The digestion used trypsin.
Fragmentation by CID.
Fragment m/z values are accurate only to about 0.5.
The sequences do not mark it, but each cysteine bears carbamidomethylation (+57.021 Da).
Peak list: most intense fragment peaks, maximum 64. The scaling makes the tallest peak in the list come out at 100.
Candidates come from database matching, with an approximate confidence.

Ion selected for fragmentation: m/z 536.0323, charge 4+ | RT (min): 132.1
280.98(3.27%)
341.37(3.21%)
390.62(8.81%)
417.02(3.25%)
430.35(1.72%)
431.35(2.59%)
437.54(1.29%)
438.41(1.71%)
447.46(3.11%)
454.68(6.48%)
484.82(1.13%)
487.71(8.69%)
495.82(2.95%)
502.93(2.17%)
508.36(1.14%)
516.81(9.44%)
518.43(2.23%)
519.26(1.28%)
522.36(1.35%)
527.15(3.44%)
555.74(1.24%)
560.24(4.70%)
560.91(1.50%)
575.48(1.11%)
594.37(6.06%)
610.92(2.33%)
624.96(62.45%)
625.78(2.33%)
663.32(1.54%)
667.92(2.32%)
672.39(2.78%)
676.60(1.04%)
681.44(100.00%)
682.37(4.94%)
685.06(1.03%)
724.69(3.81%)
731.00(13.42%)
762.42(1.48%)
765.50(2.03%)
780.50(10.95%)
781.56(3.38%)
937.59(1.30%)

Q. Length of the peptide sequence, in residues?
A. 17 amino acid residues.

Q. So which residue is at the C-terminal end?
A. The residue is lysine (K).

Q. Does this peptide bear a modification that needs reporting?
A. Yes, this peptide has a heavy SILAC label on R4 and a heavy SILAC label on K17.

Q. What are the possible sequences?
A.
- HIDR[Label:13C(6)15N(4)]DVIMEELVSYYLK[Label:13C(6)15N(2)]	very high

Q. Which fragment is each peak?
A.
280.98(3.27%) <?>
341.37(3.21%) <y5++>
390.62(8.81%) <y6++>
417.02(3.25%) <?>
430.35(1.72%) <?>
431.35(2.59%) <y3>
437.54(1.29%) <?>
438.41(1.71%) <?>
447.46(3.11%) <y7++>
454.68(6.48%) <?>
484.82(1.13%) <?>
487.71(8.69%) <b12+++ or b8-NH3++>
495.82(2.95%) <b8++>
502.93(2.17%) <y8-H2O++>
508.36(1.14%) <?>
516.81(9.44%) <b13+++>
518.43(2.23%) <?>
519.26(1.28%) <?>
522.36(1.35%) <?>
527.15(3.44%) <?>
555.74(1.24%) <?>
560.24(4.70%) <b9++>
560.91(1.50%) <?>
575.48(1.11%) <?>
594.37(6.06%) <y4>
610.92(2.33%) <?>
624.96(62.45%) <b10++>
625.78(2.33%) <?>
663.32(1.54%) <?>
667.92(2.32%) <?>
672.39(2.78%) <b11-H2O++>
676.60(1.04%) <?>
681.44(100.00%) <y5>
682.37(4.94%) <y5 13C>
685.06(1.03%) <?>
724.69(3.81%) <?>
731.00(13.42%) <b12++>
762.42(1.48%) <?>
765.50(2.03%) <b13-H2O++>
780.50(10.95%) <y6>
781.56(3.38%) <y6 13C>
937.59(1.30%) <?>